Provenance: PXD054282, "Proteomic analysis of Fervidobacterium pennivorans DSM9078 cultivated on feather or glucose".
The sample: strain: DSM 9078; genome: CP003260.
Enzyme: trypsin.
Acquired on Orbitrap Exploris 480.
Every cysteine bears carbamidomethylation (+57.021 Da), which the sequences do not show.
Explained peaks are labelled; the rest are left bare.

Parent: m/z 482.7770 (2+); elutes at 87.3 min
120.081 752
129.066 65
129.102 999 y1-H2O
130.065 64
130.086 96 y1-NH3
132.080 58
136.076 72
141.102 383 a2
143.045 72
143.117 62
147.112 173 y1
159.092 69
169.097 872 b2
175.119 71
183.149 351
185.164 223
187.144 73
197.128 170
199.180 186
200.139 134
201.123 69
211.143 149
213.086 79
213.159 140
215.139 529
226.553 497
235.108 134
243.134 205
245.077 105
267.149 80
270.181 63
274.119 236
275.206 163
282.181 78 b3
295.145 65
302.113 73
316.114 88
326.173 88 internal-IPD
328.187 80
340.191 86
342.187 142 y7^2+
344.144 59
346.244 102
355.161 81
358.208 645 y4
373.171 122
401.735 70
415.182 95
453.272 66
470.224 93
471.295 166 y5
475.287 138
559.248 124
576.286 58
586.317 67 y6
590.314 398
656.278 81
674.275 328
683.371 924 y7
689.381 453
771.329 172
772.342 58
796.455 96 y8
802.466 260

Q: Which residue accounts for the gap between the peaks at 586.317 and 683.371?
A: For a gap of 97.054, the match is proline (P), with residue mass 97.053.

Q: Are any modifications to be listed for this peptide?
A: Nope.

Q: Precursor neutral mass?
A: First m/z − 1.00728, then × 2: 963.539 Da.

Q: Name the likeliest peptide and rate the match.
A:
1. APIPDLPGGK (0.99)

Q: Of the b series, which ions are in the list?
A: b2 and b3.

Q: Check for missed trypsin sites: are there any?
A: No site was missed.

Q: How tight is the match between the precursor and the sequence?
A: Calculation gives m/z 482.7767, hence an error of +0.5 ppm.